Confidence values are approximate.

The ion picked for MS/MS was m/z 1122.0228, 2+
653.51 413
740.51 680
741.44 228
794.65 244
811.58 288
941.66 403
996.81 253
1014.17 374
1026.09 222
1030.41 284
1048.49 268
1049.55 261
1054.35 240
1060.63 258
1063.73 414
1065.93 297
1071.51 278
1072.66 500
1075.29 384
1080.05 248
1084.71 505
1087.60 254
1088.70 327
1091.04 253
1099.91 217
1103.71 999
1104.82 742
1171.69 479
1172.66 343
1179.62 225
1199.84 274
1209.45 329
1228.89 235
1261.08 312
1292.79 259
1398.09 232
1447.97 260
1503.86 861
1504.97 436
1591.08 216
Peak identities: y5 = 653.51; y6 = 740.51; y6 iso1 = 741.44; y7 = 811.58; b9-H2O = 941.66; y19 2+ = 1065.93; b10 = 1072.66; y9 = 1084.71; y10 = 1171.69; y10 iso1 = 1172.66; b14 = 1503.86; b14 iso1 = 1504.97
Likeliest peptide: (ac)-ASSDQDVTLLSSWASPFSM(ox)R (0.90)
Formula: C96H147N25O35S; Error: +4.4 ppm; Bonds covered: 6 of 19; Protein: glutathione transferase (SELMODRAFT_122091, D8SQ19); Location: 2-21; Precursor neutral mass: 2242.031 Da

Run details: The sample was obtained from Selaginella moellendorffii. Conditions of this sample: run type: fraction series; material: green tissue; extract: native protein extract, size exclusion chromatography; fraction: SEC fraction 30. Digestion: trypsin. What were the spectra measured on? Orbitrap Fusion Lumos. Fragment tolerance: 0.5 m/z.